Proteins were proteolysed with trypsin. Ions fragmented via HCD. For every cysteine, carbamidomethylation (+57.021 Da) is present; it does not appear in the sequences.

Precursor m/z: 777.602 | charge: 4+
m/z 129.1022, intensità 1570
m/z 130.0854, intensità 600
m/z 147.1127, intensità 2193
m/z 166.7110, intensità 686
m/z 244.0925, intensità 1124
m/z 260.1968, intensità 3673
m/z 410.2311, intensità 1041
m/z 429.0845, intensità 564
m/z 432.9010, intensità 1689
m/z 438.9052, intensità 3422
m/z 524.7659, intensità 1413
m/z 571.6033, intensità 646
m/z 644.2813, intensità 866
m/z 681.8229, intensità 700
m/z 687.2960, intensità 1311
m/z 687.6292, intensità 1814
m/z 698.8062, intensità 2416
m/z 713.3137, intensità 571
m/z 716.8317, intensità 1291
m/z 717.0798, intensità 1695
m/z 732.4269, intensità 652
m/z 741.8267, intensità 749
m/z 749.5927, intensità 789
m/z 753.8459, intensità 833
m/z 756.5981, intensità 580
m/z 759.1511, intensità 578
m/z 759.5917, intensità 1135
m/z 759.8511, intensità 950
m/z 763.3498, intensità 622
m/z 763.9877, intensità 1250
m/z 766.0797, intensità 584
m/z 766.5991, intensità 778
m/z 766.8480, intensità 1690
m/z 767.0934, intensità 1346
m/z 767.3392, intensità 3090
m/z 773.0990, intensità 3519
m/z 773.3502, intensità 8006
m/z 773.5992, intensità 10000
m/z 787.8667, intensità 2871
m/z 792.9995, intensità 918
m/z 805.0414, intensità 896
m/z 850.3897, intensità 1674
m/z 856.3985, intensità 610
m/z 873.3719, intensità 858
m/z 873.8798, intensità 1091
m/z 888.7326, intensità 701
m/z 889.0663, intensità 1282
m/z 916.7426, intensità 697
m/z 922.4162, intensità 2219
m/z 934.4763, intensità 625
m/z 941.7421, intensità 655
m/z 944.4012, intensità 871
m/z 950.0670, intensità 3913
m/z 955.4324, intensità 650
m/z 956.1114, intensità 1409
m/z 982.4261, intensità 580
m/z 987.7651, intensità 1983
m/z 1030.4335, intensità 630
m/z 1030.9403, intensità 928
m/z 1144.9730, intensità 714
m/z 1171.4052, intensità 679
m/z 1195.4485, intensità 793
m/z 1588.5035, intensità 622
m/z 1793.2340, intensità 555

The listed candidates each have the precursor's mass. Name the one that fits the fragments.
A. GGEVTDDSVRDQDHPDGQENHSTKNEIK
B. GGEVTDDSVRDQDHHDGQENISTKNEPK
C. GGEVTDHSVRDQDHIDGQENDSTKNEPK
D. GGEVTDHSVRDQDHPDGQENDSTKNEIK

D

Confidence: near certain, 99%
Fragment assignments:
129.10 y1-18
130.09 y1-17
147.11 y1
244.09 b3
260.20 y2
410.23 y7(2+)
524.77 y9(2+)
644.28 b18(3+)
681.82 y12(2+)
687.30 b19(3+)
687.63 b19(3+)+i
698.81 b13(2+)
716.83 y25(4+)
717.08 y25(4+)+i
732.43 y6
763.35 y27(4+)
767.34 b14(2+)
773.10 p-18(4+)
773.35 p-17(4+)
773.60 p-17(4+)+i
787.87 y14(2+)
850.39 y22(3+)
856.40 y15(2+)
873.37 b16(2+)
873.88 b16(2+)+i
888.73 y23(3+)
889.07 y23(3+)+i
922.42 y24(3+)
934.48 y8
950.07 b26(3+)
955.43 y25(3+)
987.77 b27(3+)
1030.43 b19(2+)
1030.94 b19(2+)+i
1144.97 b21(2+)